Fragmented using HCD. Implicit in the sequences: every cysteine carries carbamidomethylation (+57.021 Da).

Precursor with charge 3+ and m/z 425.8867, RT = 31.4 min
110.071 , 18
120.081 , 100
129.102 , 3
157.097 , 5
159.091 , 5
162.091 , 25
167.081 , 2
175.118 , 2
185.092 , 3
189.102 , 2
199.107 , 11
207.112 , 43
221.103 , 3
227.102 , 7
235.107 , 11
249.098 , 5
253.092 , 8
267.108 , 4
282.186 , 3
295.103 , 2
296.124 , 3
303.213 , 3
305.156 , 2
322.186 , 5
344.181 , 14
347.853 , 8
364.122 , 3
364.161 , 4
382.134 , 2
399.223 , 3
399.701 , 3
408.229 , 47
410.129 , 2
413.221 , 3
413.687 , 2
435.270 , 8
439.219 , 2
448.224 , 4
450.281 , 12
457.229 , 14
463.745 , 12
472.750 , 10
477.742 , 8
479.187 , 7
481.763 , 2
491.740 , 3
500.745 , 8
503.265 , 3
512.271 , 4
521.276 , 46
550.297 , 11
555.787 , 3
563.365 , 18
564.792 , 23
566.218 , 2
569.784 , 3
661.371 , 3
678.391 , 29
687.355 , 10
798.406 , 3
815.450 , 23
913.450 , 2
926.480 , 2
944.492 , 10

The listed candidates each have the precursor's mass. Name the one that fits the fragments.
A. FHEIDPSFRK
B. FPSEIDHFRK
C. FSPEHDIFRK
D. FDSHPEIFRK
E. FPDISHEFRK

(C)
Looking at matched b and y ions, we get 4 for A, 8 for B, 13 for C, 6 for D and 4 for E.

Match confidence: firm, 99%
Peak assignments:
m/z 110.07: immonium H
m/z 120.08: immonium F
m/z 129.10: y1-H2O
m/z 157.10: int SP-CO
m/z 167.08: int SP-H2O
m/z 185.09: int SP
m/z 199.11: int PE-CO
m/z 207.11: a2
m/z 227.10: int PE
m/z 235.11: b2
m/z 249.10: int EH-H2O
m/z 253.09: int HD
m/z 267.11: int EH
m/z 282.19: y4++
m/z 303.21: y2
m/z 347.85: y8+++
m/z 364.12: int EHD-H2O
m/z 364.16: int PEH
m/z 382.13: int EHD
m/z 399.22: y6-H2O++
m/z 408.23: y6++
m/z 413.69: b7++
m/z 450.28: y3
m/z 463.75: y7-H2O++
m/z 472.75: y7++
m/z 479.19: int PEHD
m/z 512.27: y8-H2O++
m/z 521.28: y8++
m/z 555.79: y9-H2O++
m/z 563.37: y4
m/z 564.79: y9++
m/z 661.37: y5-NH3
m/z 678.39: y5
m/z 815.45: y6
m/z 926.48: y7-H2O
m/z 944.49: y7